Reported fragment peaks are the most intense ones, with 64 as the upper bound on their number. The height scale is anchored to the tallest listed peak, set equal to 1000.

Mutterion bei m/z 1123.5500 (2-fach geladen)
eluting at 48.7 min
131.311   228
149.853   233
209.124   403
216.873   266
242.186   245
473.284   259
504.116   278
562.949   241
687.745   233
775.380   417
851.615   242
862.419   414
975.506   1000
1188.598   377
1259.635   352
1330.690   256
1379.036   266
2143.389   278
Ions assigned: {"y4": 473.284, "y7": 775.380, "y8": 862.419, "y9": 975.506, "y11": 1188.598, "y12": 1259.635, "y13": 1330.690}
Peptide call: ELSENSQQAANVLSGAC(pam)GLQR (confidence 0.40)

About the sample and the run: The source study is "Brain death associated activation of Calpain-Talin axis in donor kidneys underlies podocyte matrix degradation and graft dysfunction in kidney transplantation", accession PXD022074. The sample is from Homo sapiens. Sample details: run type: fraction series; material: kidney cortex biopsy, pooled; fraction: gel slice 12. Digested with trypsin. Spectra were acquired on Q Exactive HF.